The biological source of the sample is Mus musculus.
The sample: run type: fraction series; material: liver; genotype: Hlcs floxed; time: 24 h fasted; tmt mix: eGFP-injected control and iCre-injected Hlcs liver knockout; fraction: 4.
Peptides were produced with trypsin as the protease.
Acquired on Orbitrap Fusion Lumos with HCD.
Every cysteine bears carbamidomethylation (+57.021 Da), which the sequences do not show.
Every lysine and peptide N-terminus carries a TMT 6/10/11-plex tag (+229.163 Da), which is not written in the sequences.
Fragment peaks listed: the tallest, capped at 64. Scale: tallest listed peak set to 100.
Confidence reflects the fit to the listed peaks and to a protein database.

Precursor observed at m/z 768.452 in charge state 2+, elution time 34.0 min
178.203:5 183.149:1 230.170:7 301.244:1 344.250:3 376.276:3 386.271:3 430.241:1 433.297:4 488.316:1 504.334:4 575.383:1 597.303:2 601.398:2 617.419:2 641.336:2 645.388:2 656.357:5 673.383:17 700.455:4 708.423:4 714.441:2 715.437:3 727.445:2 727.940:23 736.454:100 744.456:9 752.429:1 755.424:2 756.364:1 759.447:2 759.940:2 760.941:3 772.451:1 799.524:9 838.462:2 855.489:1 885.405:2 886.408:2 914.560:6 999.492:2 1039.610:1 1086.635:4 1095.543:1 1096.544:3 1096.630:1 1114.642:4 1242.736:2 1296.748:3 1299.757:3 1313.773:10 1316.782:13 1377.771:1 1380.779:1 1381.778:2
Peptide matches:
- RATDVM(ox)IAGK (90%)
Modifications: oxidation on M6
Molecular formula: C60[13C]8H120N16[15N]2O19S
Calculated monoisotopic mass: 1534.8907 Da
Matched intensity: 61%
Bond coverage: 7 of 9
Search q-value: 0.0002
Residues the ladder does not order: A2-D4
Identified fragments: tag ion = 230.170, y_1 = 376.276, b_1 = 386.271, y_2 = 433.297, y_3 = 504.334, y_4 = 617.419, a_4 = 645.388, b_4-NH3 = 656.357, b_4 = 673.383, y_5-CH4SO = 700.455, parent-CH4SO^2+ = 736.454, a_5 = 744.456, b_5-NH3 = 755.424, parent-H2O^2+ = 759.447, parent-NH3^2+ = 759.940, b_5 = 772.451, y_6-CH4SO = 799.524, b_6-CH4SO = 855.489, b_8-CH4SO = 1039.610, y_9-CH4SO = 1086.635, b_9-CH4SO = 1096.630